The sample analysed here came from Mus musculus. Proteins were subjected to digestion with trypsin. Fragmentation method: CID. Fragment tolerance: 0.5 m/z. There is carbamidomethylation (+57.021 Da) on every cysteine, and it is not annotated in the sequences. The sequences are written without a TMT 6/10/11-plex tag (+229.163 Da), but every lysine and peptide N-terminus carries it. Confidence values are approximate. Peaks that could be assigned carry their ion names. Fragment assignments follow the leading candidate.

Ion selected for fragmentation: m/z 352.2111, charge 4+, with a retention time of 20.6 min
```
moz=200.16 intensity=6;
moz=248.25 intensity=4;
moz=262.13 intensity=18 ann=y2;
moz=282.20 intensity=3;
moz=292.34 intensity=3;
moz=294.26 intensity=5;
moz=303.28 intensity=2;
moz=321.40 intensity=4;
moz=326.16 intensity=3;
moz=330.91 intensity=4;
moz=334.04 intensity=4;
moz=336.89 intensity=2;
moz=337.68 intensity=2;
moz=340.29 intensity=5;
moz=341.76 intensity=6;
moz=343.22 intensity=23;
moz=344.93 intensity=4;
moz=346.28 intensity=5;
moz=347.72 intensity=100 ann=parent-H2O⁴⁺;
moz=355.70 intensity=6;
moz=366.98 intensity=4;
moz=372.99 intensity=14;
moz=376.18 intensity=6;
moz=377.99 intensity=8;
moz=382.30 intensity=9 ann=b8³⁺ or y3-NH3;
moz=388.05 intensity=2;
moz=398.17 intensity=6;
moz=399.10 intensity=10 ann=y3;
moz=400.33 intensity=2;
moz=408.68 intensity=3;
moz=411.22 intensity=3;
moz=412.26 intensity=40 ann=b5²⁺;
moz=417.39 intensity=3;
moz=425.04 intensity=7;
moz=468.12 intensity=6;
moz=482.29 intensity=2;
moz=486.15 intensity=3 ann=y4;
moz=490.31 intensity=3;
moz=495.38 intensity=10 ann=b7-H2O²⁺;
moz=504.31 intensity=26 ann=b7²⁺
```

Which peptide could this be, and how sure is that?
1. RLPNLPSHSR: high, 98%

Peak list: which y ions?
y2, y3 and y4.

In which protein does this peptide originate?
Zinc finger protein 638 (Znf638, Q61464), residues 185 to 194 (other genes whose proteins hold it: 1).

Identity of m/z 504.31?
The peak at m/z 504.31 is the ion b7²⁺, which here means the first 7 residues (RLPNLPS), charge 2+.

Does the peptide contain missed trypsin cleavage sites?
It contains 1, located after R1.